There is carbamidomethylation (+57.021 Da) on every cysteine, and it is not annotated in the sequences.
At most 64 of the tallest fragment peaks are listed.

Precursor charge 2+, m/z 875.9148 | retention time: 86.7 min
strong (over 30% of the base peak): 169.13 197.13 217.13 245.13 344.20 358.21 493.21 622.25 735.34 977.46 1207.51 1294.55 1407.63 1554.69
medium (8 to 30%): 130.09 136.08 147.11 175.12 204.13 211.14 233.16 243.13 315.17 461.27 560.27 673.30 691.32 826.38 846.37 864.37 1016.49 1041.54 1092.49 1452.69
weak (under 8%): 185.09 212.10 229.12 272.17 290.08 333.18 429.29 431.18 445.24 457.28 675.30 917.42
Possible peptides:
  VPFISDDLELECEGK - 99%
Molecular formula: C76H119N17O28S
Calculated mass: 1749.8131 Da
Error: +1.1 ppm
Bond coverage: 14 of 14
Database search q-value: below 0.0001
Protein match: Photosystem I reaction center subunit N, chloroplastic (KK1_024180, A0A151TLE9)
Position in protein: 141-155
Protein's organism: Cajanus cajan
Residues the ladder does not order: none
Fragment ions: y1 +K = 147.11 | y2 +G = 204.13 | y3 +E = 333.18 | y4 +C = 493.21 | y5 +E = 622.25 | y6 +L = 735.34 | y7 +E = 864.37 | y8 +L = 977.46 | y9 +D = 1092.49 | y10 +D = 1207.51 | y11 +S = 1294.55 | y12 +I = 1407.63 | y13 +F = 1554.69 | y14(2+) +P = 826.38 | b2 +VP = 197.13 | b3 +F = 344.20 | b4 +I = 457.28 | b9 = 1016.49 | y1-NH3 = 130.09 | y3-H2O = 315.17 | y7-H2O = 846.37 | a2 = 169.13 | a4 = 429.29 | internal PF-CO = 217.13 | internal DL = 229.12 | internal LE = 243.13 | internal PF = 245.13 | internal EC = 290.08 | internal PFI = 358.21 | internal ISDD = 431.18 | internal PFIS = 445.24 | internal PFISD = 560.27 | internal PFISDD = 675.30

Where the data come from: Organism(s): Cajanus cajan. Leaf proteomes of pod borer susceptible Cajanus cajan and resistant wild relative Cajanus platycarpus are compared after Helicoverpa armigera herbivory. The design likely includes control and herbivore-fed leaves at time points such as 96 h. Experimental condition: material: leaf. The digesting enzyme was trypsin. The mass spectrometer used for acquisition was Q Exactive HF.